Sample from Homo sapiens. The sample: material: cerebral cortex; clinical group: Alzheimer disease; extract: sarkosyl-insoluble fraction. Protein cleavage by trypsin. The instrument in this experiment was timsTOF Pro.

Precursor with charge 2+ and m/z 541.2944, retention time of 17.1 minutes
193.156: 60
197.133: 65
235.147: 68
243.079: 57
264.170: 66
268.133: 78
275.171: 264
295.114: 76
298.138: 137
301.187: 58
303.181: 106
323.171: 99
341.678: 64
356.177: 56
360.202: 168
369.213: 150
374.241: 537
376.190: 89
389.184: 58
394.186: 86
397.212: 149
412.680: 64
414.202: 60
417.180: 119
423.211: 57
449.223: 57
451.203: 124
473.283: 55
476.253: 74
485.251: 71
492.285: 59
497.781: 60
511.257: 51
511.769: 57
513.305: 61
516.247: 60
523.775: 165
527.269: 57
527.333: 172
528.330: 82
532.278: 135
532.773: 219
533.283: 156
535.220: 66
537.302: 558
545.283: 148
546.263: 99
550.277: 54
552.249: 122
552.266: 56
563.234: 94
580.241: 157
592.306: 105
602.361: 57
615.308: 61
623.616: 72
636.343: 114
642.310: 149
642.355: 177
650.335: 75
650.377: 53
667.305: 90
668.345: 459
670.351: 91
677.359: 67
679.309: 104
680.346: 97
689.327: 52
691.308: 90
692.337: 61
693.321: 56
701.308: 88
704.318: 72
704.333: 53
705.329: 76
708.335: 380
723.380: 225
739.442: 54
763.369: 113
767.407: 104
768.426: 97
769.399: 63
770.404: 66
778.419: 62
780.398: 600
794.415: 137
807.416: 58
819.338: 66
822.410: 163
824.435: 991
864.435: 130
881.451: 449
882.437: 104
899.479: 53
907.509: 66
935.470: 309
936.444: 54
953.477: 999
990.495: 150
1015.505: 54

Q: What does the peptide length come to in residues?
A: It has 10 residues.

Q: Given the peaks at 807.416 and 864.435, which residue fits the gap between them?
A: The difference is 57.019, which corresponds to glycine (G), residue mass 57.021.

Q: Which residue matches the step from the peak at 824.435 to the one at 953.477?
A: A gap of 129.042 fits glutamate (E), residue mass 129.043.

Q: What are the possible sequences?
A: KEGVMYVGAK (99%)

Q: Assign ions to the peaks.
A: y9 953.48; y8 824.44; y5 537.30; y4 374.24; y6 668.35; b6 708.34; b9 935.47; y3 275.17; parent-NH3++ 532.77; b4-NH3 397.21; b5 545.28; b3-NH3 298.14; parent-H2O++ 532.28; b8 864.44; internal GVMY 451.20; internal EGVM 417.18; y7 767.41; a6 680.35; b6-NH3 691.31; internal MY 295.11; b7 807.42; b5-H2O 527.27; y9-NH3 936.44